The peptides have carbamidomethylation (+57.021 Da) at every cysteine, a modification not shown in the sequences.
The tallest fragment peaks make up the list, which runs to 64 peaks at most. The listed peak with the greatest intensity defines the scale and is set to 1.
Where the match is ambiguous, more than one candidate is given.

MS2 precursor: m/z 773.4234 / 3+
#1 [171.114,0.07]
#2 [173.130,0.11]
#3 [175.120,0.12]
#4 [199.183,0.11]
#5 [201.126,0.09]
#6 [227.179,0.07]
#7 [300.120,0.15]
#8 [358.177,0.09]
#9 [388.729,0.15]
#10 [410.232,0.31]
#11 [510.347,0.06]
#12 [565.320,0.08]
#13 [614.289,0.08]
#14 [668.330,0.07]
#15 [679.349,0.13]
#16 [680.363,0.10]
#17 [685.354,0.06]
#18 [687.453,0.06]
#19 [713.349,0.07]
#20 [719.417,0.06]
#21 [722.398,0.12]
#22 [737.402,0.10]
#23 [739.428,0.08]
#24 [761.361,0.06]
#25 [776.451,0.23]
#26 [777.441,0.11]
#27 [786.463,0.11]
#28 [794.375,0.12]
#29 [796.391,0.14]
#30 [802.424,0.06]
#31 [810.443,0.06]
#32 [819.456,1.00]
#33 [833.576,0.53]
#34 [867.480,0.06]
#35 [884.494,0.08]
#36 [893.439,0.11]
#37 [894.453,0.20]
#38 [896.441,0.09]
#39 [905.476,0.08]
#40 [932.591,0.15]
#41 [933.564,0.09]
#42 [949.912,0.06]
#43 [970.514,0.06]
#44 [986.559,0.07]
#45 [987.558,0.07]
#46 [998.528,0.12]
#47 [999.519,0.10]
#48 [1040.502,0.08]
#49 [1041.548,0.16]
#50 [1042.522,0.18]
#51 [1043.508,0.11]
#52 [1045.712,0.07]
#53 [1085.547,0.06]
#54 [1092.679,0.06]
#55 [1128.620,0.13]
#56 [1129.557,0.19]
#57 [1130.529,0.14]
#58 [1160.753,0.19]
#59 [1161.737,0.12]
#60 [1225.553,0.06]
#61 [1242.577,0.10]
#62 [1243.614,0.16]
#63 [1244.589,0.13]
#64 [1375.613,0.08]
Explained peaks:
  175.120 y1 +R
  722.398 y6
  819.456 y7 +P
  410.232 y7^2
  227.179 b2 +II
  739.428 b7
  867.480 b9 +AG
  998.528 b10 +M
  1085.547 b11 +S
  802.424 y7-NH3
  986.559 y9-NH3
  199.183 a2
  987.558 y9-NH3+i
Candidates, best first: {"IIGLDQVAGMSETALPGAFK(+43.01)TR": "40%"}
Precursor neutral mass: 2317.248 Da

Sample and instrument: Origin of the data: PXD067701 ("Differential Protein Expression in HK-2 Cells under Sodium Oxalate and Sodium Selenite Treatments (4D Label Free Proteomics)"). Biological source: Homo sapiens. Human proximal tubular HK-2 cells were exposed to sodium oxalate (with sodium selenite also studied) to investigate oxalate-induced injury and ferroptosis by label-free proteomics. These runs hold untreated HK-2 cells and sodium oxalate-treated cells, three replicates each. Conditions of this sample: strain: HK-2; material: cells. Digestion was done with trypsin. The instrument was Q Exactive, and the fragmentation method was HCD.